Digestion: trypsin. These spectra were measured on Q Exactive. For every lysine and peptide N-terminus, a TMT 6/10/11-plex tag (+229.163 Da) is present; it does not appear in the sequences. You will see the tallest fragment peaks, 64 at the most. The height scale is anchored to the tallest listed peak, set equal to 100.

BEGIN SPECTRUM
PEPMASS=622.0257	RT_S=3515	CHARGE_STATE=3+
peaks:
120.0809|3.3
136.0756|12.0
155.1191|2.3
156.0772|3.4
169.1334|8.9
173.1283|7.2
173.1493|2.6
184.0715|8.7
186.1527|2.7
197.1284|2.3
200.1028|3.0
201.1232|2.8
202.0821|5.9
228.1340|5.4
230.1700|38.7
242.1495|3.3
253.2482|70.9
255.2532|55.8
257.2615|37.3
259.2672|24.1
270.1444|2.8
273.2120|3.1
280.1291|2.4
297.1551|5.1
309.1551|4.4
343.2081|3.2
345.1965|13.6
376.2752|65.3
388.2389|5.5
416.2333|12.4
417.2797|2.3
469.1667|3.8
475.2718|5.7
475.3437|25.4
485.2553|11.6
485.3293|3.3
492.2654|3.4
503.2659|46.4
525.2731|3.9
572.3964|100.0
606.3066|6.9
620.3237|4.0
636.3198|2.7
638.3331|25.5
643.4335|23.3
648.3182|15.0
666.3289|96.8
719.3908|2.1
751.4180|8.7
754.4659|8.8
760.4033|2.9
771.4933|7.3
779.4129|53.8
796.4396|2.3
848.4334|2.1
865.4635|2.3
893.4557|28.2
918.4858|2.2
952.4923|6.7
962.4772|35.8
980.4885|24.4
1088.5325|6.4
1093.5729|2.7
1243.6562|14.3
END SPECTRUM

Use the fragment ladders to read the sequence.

The precursor's neutral mass is 1863.055 Da, given m/z 622.0257 and charge 3+.

The y series goes from the C-terminus, and its starting value is water plus a proton (19.018):
y1 376.2752: +357.2574 = K(+229.16)
y2 475.3437: +99.0685 = V
y3 572.3964: +97.0527 = P
y4 643.4335: +71.0371 = A
y5 771.4933: +128.0598 = Q
Gap between the last y ion and the whole peptide (MH+): 1092.57 = a stretch of undetermined residues

In the b series, reading runs from the N-terminus and begins at a proton (1.007):
b1 345.1965: +344.1892 = D with the terminal +229.16
b2 416.2333: +71.0368 = A
b3 503.2659: +87.0326 = S
b4 666.3289: +163.0630 = Y
b5 779.4129: +113.0840 = L/I
b6 893.4557: +114.0428 = N
b7 980.4885: +87.0328 = S
b8 1093.5729: +113.0844 = L/I

Record: peptide DASYLNSLQAPVK, matched; mass 1863.051 Da, calculated. The steps do not tell L from I, so the letters chosen there are not shown by the ladders.

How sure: 99%
What each peak is:
- 136.0756: Y immonium
- 169.1334: int. PV-CO
- 173.1283: int. SL-CO
- 184.0715: int. NS-H2O
- 197.1284: int. PV
- 200.1028: int. QA
- 201.1232: int. SL
- 202.0821: int. NS
- 228.1340: int. LN
- 230.1700: tag ion
- 242.1495: int. LQ
- 297.1551: int. QAP
- 345.1965: b1
- 376.2752: y1
- 388.2389: a2
- 416.2333: b2
- 475.2718: a3
- 475.3437: y2
- 485.2553: b3-H2O
- 503.2659: b3
- 572.3964: y3
- 638.3331: a4
- 643.4335: y4
- 648.3182: b4-H2O
- 666.3289: b4
- 751.4180: a5
- 754.4659: y5-NH3
- 771.4933: y5
- 779.4129: b5
- 865.4635: a6
- 893.4557: b6
- 952.4923: a7
- 962.4772: b7-H2O
- 980.4885: b7
- 1093.5729: b8